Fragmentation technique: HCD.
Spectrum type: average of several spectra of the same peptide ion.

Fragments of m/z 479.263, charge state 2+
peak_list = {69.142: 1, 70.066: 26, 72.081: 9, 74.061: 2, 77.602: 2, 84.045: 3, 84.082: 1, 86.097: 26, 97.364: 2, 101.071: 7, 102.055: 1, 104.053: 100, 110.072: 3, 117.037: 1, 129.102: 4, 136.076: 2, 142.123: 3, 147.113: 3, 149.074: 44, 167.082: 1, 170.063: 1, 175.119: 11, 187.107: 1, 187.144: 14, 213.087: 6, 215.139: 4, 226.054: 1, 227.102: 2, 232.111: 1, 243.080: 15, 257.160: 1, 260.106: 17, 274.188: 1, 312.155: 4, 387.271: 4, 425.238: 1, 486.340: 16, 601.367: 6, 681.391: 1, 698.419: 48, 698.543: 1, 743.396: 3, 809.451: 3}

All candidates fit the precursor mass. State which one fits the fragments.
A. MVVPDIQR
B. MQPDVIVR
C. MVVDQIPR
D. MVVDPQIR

MQPDVIVR, option B. Count of matched b and y ions: 1 for A, 7 for B, 2 for C and 2 for D.

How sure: confident
Peak labels: 70.066: immonium P | 72.081: immonium V | 84.045: immonium Q-NH3 | 86.097: immonium L/I | 101.071: immonium Q | 104.053: immonium M | 175.119: y1 | 213.087: int(PD) | 232.111: a2 | 243.080: b2-NH3 | 257.160: y2-NH3 | 260.106: b2 | 274.188: y2 | 312.155: int(PDV) | 387.271: y3 | 425.238: int(PDVI) | 486.340: y4 | 601.367: y5 | 681.391: y6-NH3 | 698.419: y6 | 809.451: y7-NH3